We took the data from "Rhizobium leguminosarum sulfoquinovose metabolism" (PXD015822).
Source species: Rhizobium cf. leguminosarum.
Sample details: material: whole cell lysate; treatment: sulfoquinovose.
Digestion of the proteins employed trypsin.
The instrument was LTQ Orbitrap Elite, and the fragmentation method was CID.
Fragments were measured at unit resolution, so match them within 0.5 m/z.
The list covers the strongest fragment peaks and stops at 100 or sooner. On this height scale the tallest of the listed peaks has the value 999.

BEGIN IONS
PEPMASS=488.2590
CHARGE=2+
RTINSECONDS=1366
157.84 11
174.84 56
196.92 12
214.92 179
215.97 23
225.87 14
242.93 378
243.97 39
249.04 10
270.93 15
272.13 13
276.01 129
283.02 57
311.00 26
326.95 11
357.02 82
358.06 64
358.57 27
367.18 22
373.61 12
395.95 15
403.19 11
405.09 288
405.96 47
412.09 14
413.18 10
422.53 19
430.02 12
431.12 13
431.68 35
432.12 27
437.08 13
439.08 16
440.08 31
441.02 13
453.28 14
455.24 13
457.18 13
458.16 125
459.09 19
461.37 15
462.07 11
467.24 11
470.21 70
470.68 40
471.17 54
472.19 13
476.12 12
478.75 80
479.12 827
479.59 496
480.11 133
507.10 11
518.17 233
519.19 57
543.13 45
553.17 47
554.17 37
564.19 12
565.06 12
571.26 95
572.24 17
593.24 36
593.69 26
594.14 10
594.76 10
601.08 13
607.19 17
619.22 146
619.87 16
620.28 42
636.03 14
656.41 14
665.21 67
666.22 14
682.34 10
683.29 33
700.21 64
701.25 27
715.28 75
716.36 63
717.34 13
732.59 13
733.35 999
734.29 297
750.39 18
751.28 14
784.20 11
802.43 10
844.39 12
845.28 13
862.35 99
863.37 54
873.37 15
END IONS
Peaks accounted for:
276.01	y2 +TR
405.09	y3 +E
518.17	y4 +L
619.22	y5 +T
733.35	y6 +N
367.18	y6++
862.35	y7 +E
431.68	y7++
242.93	b2 +IE
357.02	b3 +N
458.16	b4 +T
571.26	b5 +L
700.21	b6 +E
715.28	y6-H2O
440.08	b4-H2O
553.17	b5-H2O
683.29	b6-NH3
214.92	a2
479.12	precursor-H2O++
405.96	y3 iso1
459.09	b4 iso1
519.19	y4 iso1
572.24	b5 iso1
701.25	b6 iso1
734.29	y6 iso1
863.37	y7 iso1
Rank 1: IENTLETR (very high)
Chemical formula: C40H70N12O16
Intensity explained: 68%
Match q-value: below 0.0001
Precursor neutral mass: 974.503 Da